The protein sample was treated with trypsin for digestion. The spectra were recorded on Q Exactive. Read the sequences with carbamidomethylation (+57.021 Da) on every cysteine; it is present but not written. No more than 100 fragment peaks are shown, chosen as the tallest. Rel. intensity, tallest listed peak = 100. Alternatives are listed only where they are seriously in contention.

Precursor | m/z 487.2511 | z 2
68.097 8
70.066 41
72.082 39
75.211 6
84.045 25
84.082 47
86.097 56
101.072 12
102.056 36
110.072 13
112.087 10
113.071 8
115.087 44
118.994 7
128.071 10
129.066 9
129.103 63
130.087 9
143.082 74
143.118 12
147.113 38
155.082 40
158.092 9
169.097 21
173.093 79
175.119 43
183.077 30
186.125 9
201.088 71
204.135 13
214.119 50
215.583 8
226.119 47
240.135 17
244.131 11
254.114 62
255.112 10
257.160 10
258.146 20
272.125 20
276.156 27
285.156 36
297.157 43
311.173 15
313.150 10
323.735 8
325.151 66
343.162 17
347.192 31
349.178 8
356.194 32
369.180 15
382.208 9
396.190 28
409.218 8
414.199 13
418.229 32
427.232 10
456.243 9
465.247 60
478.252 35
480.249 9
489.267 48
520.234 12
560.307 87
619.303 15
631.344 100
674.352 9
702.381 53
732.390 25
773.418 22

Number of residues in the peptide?
A total of 11 residues.

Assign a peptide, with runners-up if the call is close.
EAAAAAAAAEK, 0.99

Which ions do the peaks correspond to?
147.113: y1 | 276.156: y2 | 347.192: y3 | 418.229: y4 | 489.267: y5 | 560.307: y6 | 631.344: y7 | 702.381: y8 | 773.418: y9 | 201.088: b2 | 272.125: b3 | 343.162: b4 | 414.199: b5 | 129.103: y1-H2O | 130.087: y1-NH3 | 258.146: y2-H2O | 183.077: b2-H2O | 254.114: b3-H2O | 325.151: b4-H2O | 396.190: b5-H2O | 102.056: a1 | 173.093: a2 | 244.131: a3 | 478.252: prec-H2O^2+ | 115.087: internal-AA-CO | 143.082: internal-AA | 214.119: internal-AAA | 285.156: internal-AAAA | 84.045: imm. E-H2O | 84.082: imm. K-NH3

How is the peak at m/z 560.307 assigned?
m/z 560.307 corresponds to y6, i.e. the last 6 residues (AAAAEK), charge 1+.